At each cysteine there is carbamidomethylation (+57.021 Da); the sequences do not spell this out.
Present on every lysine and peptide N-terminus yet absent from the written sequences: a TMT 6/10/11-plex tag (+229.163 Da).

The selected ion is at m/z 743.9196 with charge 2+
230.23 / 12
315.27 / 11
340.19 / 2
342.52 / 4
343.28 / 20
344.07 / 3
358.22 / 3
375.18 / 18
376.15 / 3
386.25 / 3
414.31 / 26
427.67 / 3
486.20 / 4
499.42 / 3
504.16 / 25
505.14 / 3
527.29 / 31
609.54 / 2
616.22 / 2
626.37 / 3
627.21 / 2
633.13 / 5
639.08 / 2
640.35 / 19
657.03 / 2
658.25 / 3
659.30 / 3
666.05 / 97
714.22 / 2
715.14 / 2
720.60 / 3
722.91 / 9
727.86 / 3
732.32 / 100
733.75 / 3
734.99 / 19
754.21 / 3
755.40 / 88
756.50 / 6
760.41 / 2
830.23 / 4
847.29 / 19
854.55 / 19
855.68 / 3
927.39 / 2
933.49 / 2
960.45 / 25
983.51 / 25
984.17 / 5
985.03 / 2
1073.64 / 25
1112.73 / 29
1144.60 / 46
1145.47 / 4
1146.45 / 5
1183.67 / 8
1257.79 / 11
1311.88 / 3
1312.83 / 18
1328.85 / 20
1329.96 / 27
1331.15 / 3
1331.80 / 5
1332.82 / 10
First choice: LALLDVEEAER (prob. 99%)
Modified residues: only the fixed ones
Elemental formula: C62[13C]4H112N15[15N]O22
Bonds covered: 10 of 10
Source protein: Uncharacterized protein (PAPYR_1341, A0ABQ8USQ1)
Protein positions: 1428-1438
Species: Paratrimastix pyriformis
Fragment annotation:
230.23 / 12 = unassigned
315.27 / 11 = a1
340.19 / 2 = unassigned
342.52 / 4 = unassigned
343.28 / 20 = b1
344.07 / 3 = unassigned
358.22 / 3 = unassigned
375.18 / 18 = y3
376.15 / 3 = y3+i
386.25 / 3 = a2
414.31 / 26 = b2
427.67 / 3 = unassigned
486.20 / 4 = y4-H2O
499.42 / 3 = a3
504.16 / 25 = y4
505.14 / 3 = y4+i
527.29 / 31 = b3
609.54 / 2 = unassigned
616.22 / 2 = y5-NH3
626.37 / 3 = unassigned
627.21 / 2 = unassigned
633.13 / 5 = y5
639.08 / 2 = unassigned
640.35 / 19 = b4
657.03 / 2 = unassigned
658.25 / 3 = unassigned
659.30 / 3 = unassigned
666.05 / 97 = unassigned
714.22 / 2 = y6-H2O
715.14 / 2 = unassigned
720.60 / 3 = unassigned
722.91 / 9 = unassigned
727.86 / 3 = unassigned
732.32 / 100 = y6
733.75 / 3 = unassigned
734.99 / 19 = precursor-H2O²⁺
754.21 / 3 = unassigned
755.40 / 88 = b5
756.50 / 6 = b5+i
760.41 / 2 = unassigned
830.23 / 4 = unassigned
847.29 / 19 = y7
854.55 / 19 = b6
855.68 / 3 = b6+i
927.39 / 2 = unassigned
933.49 / 2 = unassigned
960.45 / 25 = y8
983.51 / 25 = b7
984.17 / 5 = unassigned
985.03 / 2 = unassigned
1073.64 / 25 = y9
1112.73 / 29 = b8
1144.60 / 46 = y10
1145.47 / 4 = y10+i
1146.45 / 5 = unassigned
1183.67 / 8 = b9
1257.79 / 11 = unassigned
1311.88 / 3 = unassigned
1312.83 / 18 = b10
1328.85 / 20 = unassigned
1329.96 / 27 = unassigned
1331.15 / 3 = unassigned
1331.80 / 5 = unassigned
1332.82 / 10 = unassigned

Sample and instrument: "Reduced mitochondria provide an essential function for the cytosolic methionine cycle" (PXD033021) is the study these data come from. Sample from Paratrimastix pyriformis. Recorded for this sample: material: cells; tmt channels: differential centrifugation subcellular fractions (LOPIT). The protein sample was treated with trypsin for digestion. Note that the data were acquired on Orbitrap Fusion with CID fragmentation. Low-resolution MS/MS; allow 0.5 m/z on fragment masses.